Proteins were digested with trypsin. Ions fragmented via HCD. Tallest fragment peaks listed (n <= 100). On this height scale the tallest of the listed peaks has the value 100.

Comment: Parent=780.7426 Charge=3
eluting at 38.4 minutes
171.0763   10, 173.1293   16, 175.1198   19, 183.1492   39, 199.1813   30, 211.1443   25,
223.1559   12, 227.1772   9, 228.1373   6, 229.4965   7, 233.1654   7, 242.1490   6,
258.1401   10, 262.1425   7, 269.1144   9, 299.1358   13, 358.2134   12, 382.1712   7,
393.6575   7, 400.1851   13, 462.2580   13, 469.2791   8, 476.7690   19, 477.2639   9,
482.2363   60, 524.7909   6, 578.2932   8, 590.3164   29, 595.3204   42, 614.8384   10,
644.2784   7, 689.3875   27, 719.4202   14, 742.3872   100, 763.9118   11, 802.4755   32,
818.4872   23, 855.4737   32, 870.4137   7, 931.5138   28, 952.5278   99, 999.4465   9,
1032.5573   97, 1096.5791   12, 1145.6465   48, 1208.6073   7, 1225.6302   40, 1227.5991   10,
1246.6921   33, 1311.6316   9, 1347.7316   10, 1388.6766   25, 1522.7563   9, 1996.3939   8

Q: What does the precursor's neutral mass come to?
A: 2339.206 Da, found by subtracting 1.00728 from the m/z and multiplying the difference by 3.

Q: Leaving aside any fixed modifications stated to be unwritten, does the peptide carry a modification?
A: No, none to report.

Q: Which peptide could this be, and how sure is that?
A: LLQNIHVYDEYPLFIGYSR, probability 99%

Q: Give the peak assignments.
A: 175.1198 (y1); 183.1492 (PL-CO internal); 199.1813 (a2); 211.1443 (PL internal); 227.1772 (b2); 242.1490 (LQ internal); 358.2134 (PLF internal); 469.2791 (b4); 476.7690 (y8++); 482.2363 (y4); 578.2932 (y5-NH3); 595.3204 (y5); 719.4202 (b6); 742.3872 (y6); 818.4872 (b7); 855.4737 (y7); 952.5278 (y8); 1096.5791 (b9); 1208.6073 (b10-NH3); 1225.6302 (b10); 1227.5991 (y10-NH3); 1388.6766 (b11)

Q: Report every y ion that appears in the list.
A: y1, y4, y5, y6, y7 and y8.

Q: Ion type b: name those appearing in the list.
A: b2, b4, b6, b7, b9, b10 and b11.